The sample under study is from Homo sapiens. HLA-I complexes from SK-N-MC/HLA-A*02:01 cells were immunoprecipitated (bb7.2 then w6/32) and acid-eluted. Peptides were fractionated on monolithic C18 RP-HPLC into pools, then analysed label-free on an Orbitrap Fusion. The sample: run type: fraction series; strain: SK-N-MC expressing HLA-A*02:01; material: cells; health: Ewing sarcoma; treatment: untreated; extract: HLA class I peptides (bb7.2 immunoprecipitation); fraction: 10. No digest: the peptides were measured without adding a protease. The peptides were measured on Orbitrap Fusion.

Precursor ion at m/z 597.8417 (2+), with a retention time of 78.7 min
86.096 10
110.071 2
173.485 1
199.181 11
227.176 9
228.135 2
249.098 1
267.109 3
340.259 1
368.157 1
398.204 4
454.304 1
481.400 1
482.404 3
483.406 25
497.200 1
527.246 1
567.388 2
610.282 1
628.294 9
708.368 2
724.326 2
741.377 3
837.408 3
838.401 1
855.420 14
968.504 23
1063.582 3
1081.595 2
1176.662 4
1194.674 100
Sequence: LLINITEHEL
Certainty: almost certain, 99%
Runners-up: none in contention
Modifications: none
Elemental formula: C54H91N13O17
Monoisotopic mass: 1193.6656 Da
Mass error: +2.7 ppm
Share of listed intensity explained: 85%
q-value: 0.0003
Observed mass: 1193.669 Da
Fragment annotation: precursor at 1194.674, y8 at 968.504, y7 at 855.420, a2 at 199.181, immonium L/I at 86.096, y5 at 628.294, b2 at 227.176, y3 at 398.204, b9 at 1063.582, EH internal at 267.109, y6 at 741.377, y7-H2O at 837.408, IN internal at 228.135, immonium H at 110.071, y9 at 1081.595, b5 at 567.388, EH-H2O internal at 249.098, y4 at 527.246, b3 at 340.259, TEHE internal at 497.200, y7-NH3 at 838.401, TEH internal at 368.157, b4 at 454.304, y5-H2O at 610.282